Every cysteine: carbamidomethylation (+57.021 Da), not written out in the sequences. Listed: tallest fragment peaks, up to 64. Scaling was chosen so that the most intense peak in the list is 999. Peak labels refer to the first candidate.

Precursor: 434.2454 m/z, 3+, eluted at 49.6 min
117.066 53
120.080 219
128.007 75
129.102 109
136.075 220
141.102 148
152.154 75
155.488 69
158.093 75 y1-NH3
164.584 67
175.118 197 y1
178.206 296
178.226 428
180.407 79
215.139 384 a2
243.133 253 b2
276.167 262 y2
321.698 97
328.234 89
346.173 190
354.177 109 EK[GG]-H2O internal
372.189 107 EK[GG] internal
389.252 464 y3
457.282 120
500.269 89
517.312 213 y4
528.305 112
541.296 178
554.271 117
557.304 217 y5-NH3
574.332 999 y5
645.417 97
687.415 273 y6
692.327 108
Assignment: LEEK[GG]IGQLTR
How sure: almost certain
Modifications: a diglycine remnant of ubiquitin on K4; Molecular formula: C55H97N17O19; Monoisotopic mass: 1299.7147 Da; Explained intensity: 54%; Bonds covered: 7 of 9; Protein: Pre-mRNA-processing factor 6 (PRPF6, O94906); Taxon: Homo sapiens; Neutral mass: 1299.714 Da

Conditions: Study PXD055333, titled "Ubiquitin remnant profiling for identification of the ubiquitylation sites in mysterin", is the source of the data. The origin of the sample is Homo sapiens. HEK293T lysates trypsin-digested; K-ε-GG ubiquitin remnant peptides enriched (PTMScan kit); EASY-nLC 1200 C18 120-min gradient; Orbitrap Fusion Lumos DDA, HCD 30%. Recorded for this sample: strain: HEK293T; material: cells; extract: K-ε-GG ubiquitin remnant peptide enrichment. Protein digestion was performed with trypsin. Instrument: Orbitrap Fusion Lumos, HCD.